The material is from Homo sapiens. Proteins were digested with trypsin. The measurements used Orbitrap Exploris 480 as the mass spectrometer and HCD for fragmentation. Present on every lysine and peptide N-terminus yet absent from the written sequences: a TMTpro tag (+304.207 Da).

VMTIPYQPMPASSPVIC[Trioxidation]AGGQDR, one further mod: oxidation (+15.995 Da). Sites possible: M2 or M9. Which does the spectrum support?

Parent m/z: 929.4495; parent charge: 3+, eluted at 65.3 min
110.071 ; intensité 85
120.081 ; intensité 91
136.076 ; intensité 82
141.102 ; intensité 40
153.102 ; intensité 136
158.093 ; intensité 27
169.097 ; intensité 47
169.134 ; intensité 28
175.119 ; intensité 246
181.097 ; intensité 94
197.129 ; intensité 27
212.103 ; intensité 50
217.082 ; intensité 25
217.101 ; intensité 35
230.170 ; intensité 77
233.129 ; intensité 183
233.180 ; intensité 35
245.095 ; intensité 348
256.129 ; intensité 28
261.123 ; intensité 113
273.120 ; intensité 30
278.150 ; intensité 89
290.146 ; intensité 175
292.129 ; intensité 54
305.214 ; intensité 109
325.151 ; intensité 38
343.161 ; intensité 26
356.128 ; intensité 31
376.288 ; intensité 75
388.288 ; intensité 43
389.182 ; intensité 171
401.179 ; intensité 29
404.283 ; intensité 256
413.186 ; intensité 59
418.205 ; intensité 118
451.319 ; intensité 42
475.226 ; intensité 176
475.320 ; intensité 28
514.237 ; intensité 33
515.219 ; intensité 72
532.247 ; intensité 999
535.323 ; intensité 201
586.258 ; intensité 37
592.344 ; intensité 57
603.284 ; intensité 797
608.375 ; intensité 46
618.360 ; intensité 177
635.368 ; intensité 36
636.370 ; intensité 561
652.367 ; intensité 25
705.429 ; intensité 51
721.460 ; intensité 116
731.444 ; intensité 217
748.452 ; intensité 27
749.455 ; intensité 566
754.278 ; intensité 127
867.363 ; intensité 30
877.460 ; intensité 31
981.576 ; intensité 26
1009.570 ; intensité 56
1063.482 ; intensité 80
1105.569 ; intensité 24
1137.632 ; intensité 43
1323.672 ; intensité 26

The evidence from b2 at 535.323, b3 at 636.370 and b4 at 749.455 fits M9 and not M2. The residue carrying it is M9: VMTIPYQPM[Oxidation]PASSPVIC[Trioxidation]AGGQDR.

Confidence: good, 90%
What each peak is: Imm-Y (136.076) | PA-CO internal (141.102) | y1-NH3 (158.093) | PA internal (169.097) | PV-CO internal (169.134) | y1 (175.119) | PV internal (197.129) | PM[Oxidation]-CO internal (217.101) | PY-CO internal (233.129) | PM[Oxidation] internal (245.095) | PAS internal (256.129) | PY internal (261.123) | y2-NH3 (273.120) | y2 (290.146) | YQ internal (292.129) | tag ion (305.214) | PASS internal (343.161) | a1 (376.288) | PYQ internal (389.182) | y3-NH3 (401.179) | b1 (404.283) | PM[Oxidation]PA internal (413.186) | y3 (418.205) | y4 (475.226) | y5-H2O (514.237) | y5-NH3 (515.219) | y5 (532.247) | b2 (535.323) | y6-NH3 (586.258) | y6 (603.284) | a3 (608.375) | b3-H2O (618.360) | b3 (636.370) | a4 (721.460) | b4-H2O (731.444) | b4 (749.455) | y7 (754.278) | y8 (867.363) | a6 (981.576) | b6 (1009.570) | y10 (1063.482) | b7 (1137.632)